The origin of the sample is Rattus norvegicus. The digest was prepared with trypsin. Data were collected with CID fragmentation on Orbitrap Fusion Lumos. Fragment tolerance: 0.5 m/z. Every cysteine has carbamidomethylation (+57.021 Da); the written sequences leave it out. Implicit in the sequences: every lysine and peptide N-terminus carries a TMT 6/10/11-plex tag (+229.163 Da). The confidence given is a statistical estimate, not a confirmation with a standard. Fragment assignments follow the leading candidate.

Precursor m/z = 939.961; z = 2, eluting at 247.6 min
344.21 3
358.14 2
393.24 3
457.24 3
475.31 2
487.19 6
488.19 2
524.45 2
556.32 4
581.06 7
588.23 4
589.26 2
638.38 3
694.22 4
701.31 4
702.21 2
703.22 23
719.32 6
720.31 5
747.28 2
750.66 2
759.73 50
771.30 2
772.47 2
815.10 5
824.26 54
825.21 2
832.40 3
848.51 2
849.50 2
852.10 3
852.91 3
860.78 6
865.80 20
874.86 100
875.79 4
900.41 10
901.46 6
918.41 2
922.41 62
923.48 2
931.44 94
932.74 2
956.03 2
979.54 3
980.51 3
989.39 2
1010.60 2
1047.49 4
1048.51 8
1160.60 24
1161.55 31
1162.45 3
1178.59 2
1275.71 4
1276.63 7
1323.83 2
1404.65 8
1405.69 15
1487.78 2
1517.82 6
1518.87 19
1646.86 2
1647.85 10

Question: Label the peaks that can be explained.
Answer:
y3-H2O 344.21
b1 393.24
y4-H2O 457.24
y4 475.31
b2 556.32
y6-H2O 701.31
y6-H2O 13C 702.21
y6 719.32
y7 832.40
b6 900.41
b6 13C 901.46
precursor-H2O++ 931.44
y8 979.54
b7 1047.49
b8 1160.60
b9 1275.71
b10 1404.65
b11 1517.82
b12 1646.86

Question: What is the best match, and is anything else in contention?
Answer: YYGGTEFIDELETL
Estimated confidence: 99%
Lower-ranked matches: -

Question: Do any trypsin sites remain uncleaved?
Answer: Count: 0.

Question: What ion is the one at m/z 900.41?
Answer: Ion: b6. m/z: 900.41. Corresponds to the first 6 residues (YYGGTE), charge 1+.

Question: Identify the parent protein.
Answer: Serine hydroxymethyltransferase (Shmt1, Q6TXG7), residues 279 to 292.

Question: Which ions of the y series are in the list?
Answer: y4, y6, y7 and y8.